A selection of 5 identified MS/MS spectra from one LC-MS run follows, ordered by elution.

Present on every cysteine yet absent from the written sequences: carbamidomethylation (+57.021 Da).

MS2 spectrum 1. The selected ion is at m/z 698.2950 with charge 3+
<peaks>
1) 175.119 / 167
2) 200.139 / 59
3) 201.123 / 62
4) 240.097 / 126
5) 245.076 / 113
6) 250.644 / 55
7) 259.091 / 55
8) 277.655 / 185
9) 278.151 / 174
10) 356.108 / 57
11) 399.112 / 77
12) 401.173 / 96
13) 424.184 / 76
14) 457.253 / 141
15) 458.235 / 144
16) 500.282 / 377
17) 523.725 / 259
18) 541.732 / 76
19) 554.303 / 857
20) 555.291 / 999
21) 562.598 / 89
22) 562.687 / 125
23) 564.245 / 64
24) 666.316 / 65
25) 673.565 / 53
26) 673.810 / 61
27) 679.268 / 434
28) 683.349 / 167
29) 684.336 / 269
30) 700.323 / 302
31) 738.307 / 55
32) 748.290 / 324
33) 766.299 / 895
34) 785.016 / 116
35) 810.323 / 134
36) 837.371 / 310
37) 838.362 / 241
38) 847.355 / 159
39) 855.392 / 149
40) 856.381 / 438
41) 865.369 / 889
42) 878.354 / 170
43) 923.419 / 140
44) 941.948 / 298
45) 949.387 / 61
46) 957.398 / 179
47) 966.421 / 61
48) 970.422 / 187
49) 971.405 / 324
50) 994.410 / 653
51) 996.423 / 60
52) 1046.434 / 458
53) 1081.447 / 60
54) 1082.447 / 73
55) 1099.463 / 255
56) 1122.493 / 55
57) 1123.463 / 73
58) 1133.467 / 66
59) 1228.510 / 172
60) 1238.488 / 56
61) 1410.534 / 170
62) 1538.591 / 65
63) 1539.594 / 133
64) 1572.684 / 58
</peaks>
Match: REDYDSVEQ[Deamidated]DGDEPGPQR, fairly high / REDYDSVEQDGDEPGPQ[Deamidated]R, very low
Precursor mass error: +0.7 ppm
Protein's organism: Homo sapiens
Measured neutral mass: 2091.863 Da
Assigned peaks under the best match:
- 175.119: y1
- 245.076: internal ED
- 259.091: internal EQ[Deamidated]
- 277.655: y5++
- 401.173: b3
- 424.184: b7-H2O++
- 457.253: y4
- 541.732: y10-NH3++
- 554.303: y5
- 564.245: b4
- 666.316: y6-NH3
- 679.268: b5
- 683.349: y6
- 738.307: a6
- 748.290: b6-H2O
- 766.299: b6
- 837.371: y8-H2O
- 838.362: y8-NH3
- 847.355: b7-H2O
- 855.392: y8
- 865.369: b7
- 966.421: a8
- 970.422: y9
- 994.410: b8
- 1081.447: y10-H2O
- 1082.447: y10-NH3
- 1099.463: y10
- 1123.463: b9
- 1228.510: y11
- 1238.488: b10
- 1410.534: b12
- 1539.594: b13

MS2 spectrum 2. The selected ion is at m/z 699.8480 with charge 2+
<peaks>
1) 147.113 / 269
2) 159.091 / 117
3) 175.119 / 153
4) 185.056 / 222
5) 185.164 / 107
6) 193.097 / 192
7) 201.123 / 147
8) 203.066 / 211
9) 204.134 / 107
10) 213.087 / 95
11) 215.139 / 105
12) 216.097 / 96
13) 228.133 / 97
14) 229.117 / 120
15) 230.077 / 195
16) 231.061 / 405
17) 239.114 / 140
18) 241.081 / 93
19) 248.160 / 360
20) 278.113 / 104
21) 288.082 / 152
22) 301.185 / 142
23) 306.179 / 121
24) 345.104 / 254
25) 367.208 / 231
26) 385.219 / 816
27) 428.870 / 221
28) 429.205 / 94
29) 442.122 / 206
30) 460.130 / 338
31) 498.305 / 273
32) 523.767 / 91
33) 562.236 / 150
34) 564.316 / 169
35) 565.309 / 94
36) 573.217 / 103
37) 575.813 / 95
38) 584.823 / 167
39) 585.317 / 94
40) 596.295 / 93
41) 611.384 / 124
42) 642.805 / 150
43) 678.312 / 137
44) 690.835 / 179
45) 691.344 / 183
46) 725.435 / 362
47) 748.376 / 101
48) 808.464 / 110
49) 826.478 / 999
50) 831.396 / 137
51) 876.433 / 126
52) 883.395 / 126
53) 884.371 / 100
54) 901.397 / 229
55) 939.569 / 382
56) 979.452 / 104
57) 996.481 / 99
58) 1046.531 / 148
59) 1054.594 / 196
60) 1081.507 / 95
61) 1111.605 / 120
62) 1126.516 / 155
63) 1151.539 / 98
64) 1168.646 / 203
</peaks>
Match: DDGGDLTNLIHTK, high
Precursor mass error: +2.0 ppm
Protein's organism: Homo sapiens
Measured neutral mass: 1397.681 Da
Assigned peaks:
- 147.113: y1
- 201.123: internal DL-CO
- 203.066: a2
- 215.139: internal LT
- 216.097: internal TN
- 228.133: internal NL
- 229.117: internal DL
- 230.077: internal DGG
- 231.061: b2
- 239.114: internal HT
- 248.160: y2
- 288.082: b3
- 345.104: b4
- 367.208: y3-H2O
- 385.219: y3
- 442.122: b5-H2O
- 460.130: b5
- 498.305: y4
- 573.217: b6
- 575.813: y11-H2O++
- 584.823: y11++
- 611.384: y5
- 690.835: precursor-H2O++
- 691.344: precursor-NH3++
- 725.435: y6
- 808.464: y7-H2O
- 826.478: y7
- 883.395: b9-H2O
- 884.371: b9-NH3
- 901.397: b9
- 939.569: y8
- 996.481: b10-H2O
- 1054.594: y9
- 1111.605: y10
- 1151.539: b11
- 1168.646: y11

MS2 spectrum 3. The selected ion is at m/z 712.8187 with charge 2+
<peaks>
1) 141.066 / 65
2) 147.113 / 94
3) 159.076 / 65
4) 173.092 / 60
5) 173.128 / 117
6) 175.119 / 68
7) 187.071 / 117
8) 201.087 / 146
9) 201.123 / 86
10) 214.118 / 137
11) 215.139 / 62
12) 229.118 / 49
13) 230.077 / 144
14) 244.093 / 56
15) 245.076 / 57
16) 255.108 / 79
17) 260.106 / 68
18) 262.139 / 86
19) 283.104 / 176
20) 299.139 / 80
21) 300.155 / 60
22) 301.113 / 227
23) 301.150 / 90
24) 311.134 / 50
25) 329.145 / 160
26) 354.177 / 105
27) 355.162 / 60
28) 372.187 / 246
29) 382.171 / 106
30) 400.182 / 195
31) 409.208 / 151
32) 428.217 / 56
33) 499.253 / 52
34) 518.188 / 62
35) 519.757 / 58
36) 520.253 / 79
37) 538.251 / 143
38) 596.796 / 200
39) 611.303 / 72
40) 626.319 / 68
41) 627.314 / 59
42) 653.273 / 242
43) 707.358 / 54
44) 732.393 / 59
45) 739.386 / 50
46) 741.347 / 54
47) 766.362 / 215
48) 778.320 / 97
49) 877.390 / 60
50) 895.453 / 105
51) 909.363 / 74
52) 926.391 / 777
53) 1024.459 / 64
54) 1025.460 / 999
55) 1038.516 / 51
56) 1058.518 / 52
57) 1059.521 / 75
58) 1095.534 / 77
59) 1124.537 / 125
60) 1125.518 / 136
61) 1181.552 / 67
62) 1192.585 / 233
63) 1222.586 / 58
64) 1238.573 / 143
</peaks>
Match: ADGGVVCIDEFDK, high
Precursor mass error: -4.3 ppm
Protein's organism: Homo sapiens
Measured neutral mass: 1423.623 Da
Assigned peaks:
- 147.113: y1
- 159.076: a2
- 187.071: b2
- 201.123: internal ID-CO
- 214.118: internal GGV
- 229.118: internal ID
- 230.077: internal DGG
- 244.093: b3
- 245.076: internal DE
- 260.106: internal VC
- 262.139: y2
- 283.104: b4-H2O
- 301.113: b4
- 329.145: internal DGGV
- 372.187: a5
- 382.171: b5-H2O
- 400.182: b5
- 409.208: y3
- 499.253: b6
- 518.188: internal CIDE
- 538.251: y4
- 653.273: y5
- 766.362: y6
- 909.363: y7-NH3
- 926.391: y7
- 1025.460: y8
- 1124.537: y9
- 1181.552: y10
- 1238.573: y11

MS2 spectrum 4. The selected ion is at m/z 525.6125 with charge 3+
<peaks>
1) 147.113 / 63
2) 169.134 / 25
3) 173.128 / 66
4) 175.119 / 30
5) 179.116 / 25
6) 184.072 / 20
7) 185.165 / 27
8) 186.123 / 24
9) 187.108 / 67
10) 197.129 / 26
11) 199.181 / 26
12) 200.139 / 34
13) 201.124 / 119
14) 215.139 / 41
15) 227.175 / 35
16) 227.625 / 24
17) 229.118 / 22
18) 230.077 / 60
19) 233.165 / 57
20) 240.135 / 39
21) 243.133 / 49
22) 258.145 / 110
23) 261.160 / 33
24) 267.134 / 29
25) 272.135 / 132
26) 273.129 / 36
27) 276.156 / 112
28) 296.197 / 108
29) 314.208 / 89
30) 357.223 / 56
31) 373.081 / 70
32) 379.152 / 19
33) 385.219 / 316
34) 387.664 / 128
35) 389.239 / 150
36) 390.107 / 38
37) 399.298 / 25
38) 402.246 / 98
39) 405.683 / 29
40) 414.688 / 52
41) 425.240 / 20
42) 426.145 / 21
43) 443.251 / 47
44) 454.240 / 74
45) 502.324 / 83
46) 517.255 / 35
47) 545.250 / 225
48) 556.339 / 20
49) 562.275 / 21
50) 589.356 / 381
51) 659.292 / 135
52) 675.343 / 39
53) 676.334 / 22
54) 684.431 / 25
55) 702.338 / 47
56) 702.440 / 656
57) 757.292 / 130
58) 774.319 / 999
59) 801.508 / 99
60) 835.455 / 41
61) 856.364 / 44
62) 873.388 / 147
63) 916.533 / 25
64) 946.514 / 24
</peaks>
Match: RDICNDVLSLLEK, high
Precursor mass error: +1.4 ppm
Protein's organism: Homo sapiens
Measured neutral mass: 1573.816 Da
Assigned peaks:
- 147.113: y1
- 173.128: internal LS-CO
- 199.181: internal LL-CO
- 201.124: internal LS
- 215.139: internal LE-CO
- 227.175: internal LL
- 229.118: internal DI
- 230.077: internal ND
- 243.133: internal LE
- 258.145: y2-H2O
- 272.135: b2
- 273.129: b4++
- 276.156: y2
- 296.197: internal LSL-H2O
- 314.208: internal LSL
- 357.223: a3
- 379.152: b6-NH3++
- 385.219: b3
- 387.664: b6++
- 389.239: y3
- 390.107: internal CND
- 443.251: internal SLLE
- 502.324: y4
- 517.255: a4
- 545.250: b4
- 589.356: y5
- 659.292: b5
- 684.431: y6-H2O
- 702.440: y6
- 757.292: b6-NH3
- 774.319: b6
- 801.508: y7
- 856.364: b7-NH3
- 873.388: b7
- 916.533: y8

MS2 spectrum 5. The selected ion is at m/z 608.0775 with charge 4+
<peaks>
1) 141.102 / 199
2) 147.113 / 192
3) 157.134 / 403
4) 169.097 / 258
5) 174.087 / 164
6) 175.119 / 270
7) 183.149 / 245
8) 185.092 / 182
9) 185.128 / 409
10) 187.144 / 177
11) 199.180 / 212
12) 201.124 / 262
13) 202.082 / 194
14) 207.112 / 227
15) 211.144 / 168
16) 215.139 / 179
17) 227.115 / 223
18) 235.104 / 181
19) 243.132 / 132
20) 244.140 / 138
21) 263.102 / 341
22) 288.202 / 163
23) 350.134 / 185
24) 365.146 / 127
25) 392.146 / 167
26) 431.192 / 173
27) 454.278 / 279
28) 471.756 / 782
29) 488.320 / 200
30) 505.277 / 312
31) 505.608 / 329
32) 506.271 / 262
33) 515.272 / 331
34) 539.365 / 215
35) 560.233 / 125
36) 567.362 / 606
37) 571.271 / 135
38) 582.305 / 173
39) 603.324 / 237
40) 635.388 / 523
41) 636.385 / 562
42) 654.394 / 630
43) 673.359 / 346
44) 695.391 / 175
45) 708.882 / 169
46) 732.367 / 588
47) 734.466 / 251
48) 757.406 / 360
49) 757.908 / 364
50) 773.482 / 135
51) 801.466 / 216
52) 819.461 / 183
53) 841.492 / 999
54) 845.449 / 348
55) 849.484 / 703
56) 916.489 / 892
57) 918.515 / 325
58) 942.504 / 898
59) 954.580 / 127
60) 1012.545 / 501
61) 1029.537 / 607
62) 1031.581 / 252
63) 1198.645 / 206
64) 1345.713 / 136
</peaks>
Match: SRPLLSFDPAFDELPHYALLK, high
Precursor mass error: +0.7 ppm
Protein's organism: Homo sapiens
Measured neutral mass: 2428.281 Da
Assigned peaks:
- 147.113: y1
- 187.144: y3++
- 227.115: b2-NH3
- 244.140: b2
- 350.134: internal SFD
- 392.146: internal FDE
- 431.192: internal FDPA
- 454.278: b4
- 505.277: y13+++
- 505.608: y13+++ isotope
- 539.365: a5
- 560.233: internal PAFDE
- 567.362: b5
- 582.305: internal PHYAL
- 636.385: b6-H2O
- 654.394: b6
- 673.359: y11++
- 695.391: internal PHYALL
- 708.882: y12++
- 757.406: y13++
- 757.908: y13++ isotope
- 801.466: b7
- 841.492: y7
- 916.489: b8
- 954.580: y8
- 1198.645: y10
- 1345.713: y11

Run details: Organism(s): Homo sapiens. Sample details: strain: NB4; material: cells; medium: RPMI-1640; method: label-free nanoLC-MS/MS, Q Exactive, Top10 HCD. Fragmentation was carried out by HCD.